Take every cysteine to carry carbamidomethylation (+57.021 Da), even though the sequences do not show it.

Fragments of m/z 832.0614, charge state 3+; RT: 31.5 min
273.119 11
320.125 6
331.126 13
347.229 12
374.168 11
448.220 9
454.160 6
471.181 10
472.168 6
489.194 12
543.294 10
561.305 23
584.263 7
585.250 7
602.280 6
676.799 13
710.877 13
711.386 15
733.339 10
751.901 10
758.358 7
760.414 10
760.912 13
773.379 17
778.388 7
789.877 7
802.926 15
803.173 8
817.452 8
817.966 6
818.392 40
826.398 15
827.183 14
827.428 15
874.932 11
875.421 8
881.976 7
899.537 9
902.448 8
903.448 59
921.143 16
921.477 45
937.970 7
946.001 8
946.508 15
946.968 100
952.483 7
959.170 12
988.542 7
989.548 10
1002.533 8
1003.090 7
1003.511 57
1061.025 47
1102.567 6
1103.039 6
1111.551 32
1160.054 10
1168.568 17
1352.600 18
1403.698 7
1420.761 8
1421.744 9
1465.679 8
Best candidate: SANTDLSGLGLIGSEWDRCDLSK
Chance of being right: 0.90
Modified residues: only the fixed ones
Formula: C104H168N30O39S
Monoisotopic mass: 2493.1806 Da
Precursor mass error: -7.3 ppm
Share of listed intensity explained: 59%
Bond coverage: 13 of 22
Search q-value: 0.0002
Source protein: Pentapeptide repeat protein (MXAN_5913, Q1CZX3)
Location: 55-77
Protein's organism: Myxococcus xanthus
Observed mass: 2493.162 Da
Peptide ends: one end was not made by the enzyme
Peak assignments: 273.119 -> b3 | 331.126 -> internal NTD | 347.229 -> y3 | 374.168 -> b4 | 471.181 -> b5-H2O | 472.168 -> b5-NH3 | 489.194 -> b5 | 584.263 -> b6-H2O | 585.250 -> b6-NH3 | 602.280 -> b6 | 676.799 -> y11(2+) | 733.339 -> y12(2+) | 778.388 -> y6 | 789.877 -> y13(2+) | 818.392 -> y14(2+) | 826.398 -> prec-NH3(3+) | 874.932 -> y15(2+) | 875.421 -> y7-H2O | 903.448 -> y16(2+) | 937.970 -> y17-H2O(2+) | 946.968 -> y17(2+) | 1003.511 -> y18(2+) | 1061.025 -> y19(2+) | 1103.039 -> y20-NH3(2+) | 1111.551 -> y20(2+) | 1160.054 -> y21-NH3(2+) | 1168.568 -> y21(2+) | 1352.600 -> y11 | 1465.679 -> y12

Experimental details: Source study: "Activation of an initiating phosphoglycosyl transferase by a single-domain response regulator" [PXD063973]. Sample organism: Myxococcus xanthus DK 1622. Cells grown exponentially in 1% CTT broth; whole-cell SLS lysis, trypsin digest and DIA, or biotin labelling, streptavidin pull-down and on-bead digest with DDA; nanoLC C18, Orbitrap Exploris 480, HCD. Experimental condition: strain: DK1622 background; material: cells. Digestion of the proteins employed trypsin. MS2 spectra: HCD, acquired on Orbitrap Exploris 480.